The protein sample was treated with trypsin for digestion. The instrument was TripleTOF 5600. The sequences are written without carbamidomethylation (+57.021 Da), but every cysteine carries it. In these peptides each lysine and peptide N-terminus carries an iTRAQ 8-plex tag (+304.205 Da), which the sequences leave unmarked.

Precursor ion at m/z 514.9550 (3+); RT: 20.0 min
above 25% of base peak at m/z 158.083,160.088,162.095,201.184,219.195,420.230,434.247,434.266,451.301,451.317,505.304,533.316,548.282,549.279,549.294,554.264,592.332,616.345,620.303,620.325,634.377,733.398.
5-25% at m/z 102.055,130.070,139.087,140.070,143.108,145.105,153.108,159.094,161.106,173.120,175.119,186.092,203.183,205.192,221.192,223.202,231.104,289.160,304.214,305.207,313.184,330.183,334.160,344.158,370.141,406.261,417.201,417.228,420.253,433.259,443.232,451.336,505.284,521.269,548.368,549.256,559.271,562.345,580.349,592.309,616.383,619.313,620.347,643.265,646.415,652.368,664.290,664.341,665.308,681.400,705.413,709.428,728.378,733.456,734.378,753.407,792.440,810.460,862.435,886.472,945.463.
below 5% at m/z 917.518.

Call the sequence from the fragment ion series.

The neutral mass of the precursor (m/z 514.9550, 3+) is 1541.843 Da.

y-ion series, C-terminus onward, starting at 19.018 (water plus a proton):
y1 451.317: +432.299 = K(+304.21)
y2 580.349: +129.032 = E
y3 681.400: +101.051 = T
y4 810.460: +129.060 = E
The gap from the last y ion to the whole peptide (MH+) is 732.39, which corresponds to a gap that this step does not resolve

Here is the b series, read from the N-terminus and starting from a proton (1.007):
b1 420.230: +419.223 = D with the terminal +304.21
b2 549.279: +129.049 = E
b3 620.325: +71.046 = A
b4 733.398: +113.073 = L/I
b5 862.435: +129.037 = E
The whole peptide (MH+ - H2O) lies 662.40 above the last b ion, matching a gap that this step does not resolve

Record: peptide DEALETEK, matched; mass 1541.840 Da, calculated. These steps cannot tell L from I.

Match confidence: confident
Peaks accounted for:
451.317 → y1
580.349 → y2
681.400 → y3
810.460 → y4
420.230 → b1
549.279 → b2
620.325 → b3
733.398 → b4
862.435 → b5
562.345 → y2-H2O
792.440 → y4-H2O
945.463 → b6-H2O
592.332 → a3
102.055 → immonium E